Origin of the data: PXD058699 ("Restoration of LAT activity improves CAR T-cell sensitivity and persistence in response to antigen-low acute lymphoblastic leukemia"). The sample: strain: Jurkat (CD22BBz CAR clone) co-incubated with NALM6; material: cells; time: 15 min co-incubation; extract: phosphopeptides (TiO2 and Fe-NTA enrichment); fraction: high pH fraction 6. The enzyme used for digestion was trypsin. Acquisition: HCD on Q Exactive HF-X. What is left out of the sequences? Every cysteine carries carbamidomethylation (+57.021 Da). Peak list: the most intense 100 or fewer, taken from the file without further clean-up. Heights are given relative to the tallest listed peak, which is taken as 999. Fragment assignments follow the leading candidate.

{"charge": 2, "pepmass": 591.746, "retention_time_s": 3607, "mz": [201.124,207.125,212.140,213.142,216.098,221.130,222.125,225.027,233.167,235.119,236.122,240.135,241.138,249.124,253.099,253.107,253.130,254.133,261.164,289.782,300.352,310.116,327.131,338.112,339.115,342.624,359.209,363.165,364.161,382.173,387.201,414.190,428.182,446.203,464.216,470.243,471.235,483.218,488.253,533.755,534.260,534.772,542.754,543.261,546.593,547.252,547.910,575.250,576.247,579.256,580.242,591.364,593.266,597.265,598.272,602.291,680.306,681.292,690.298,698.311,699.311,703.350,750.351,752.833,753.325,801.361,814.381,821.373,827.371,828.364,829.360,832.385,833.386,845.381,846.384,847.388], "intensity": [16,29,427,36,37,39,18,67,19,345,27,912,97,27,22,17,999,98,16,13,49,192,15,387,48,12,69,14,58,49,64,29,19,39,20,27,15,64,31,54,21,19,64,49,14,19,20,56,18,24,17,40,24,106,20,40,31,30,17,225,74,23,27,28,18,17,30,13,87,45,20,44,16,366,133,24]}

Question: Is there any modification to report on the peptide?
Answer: Yes. Modification list: phosphorylation on S1.

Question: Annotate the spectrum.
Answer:
216.098  internal TN
221.130  internal FT-CO
225.027  b2
235.119  y2-H2O
236.122  y2-H2O 13C
240.135  b3-H3PO4
241.138  b3-H3PO4 13C
249.124  internal FT
253.130  y2
254.133  y2 13C
310.116  a3
338.112  b3
339.115  b3 13C
363.165  internal FTN
364.161  y3-H2O
382.173  y3
387.201  b4-H3PO4
414.190  y7-H2O++
464.216  internal FTNT
483.218  y4
488.253  b5-H3PO4
542.754  prec-H3PO4++
543.261  prec-H3PO4++ 13C
579.256  y5-H2O
580.242  y5-NH3
597.265  y5
598.272  y5 13C
602.291  b6-H3PO4
680.306  y6-H2O
698.311  y6
699.311  y6 13C
827.371  y7-H2O
832.385  b8-H3PO4
833.386  b8-H3PO4 13C
845.381  y7
846.384  y7 13C
847.388  y7 13C2

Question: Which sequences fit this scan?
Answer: S(+79.97)GLFTNTEPH (prob. 99%)

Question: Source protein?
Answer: Nuclear pore complex protein Nup107 (NUP107, P57740), residues 119 to 128.

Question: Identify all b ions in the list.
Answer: b2 and b3.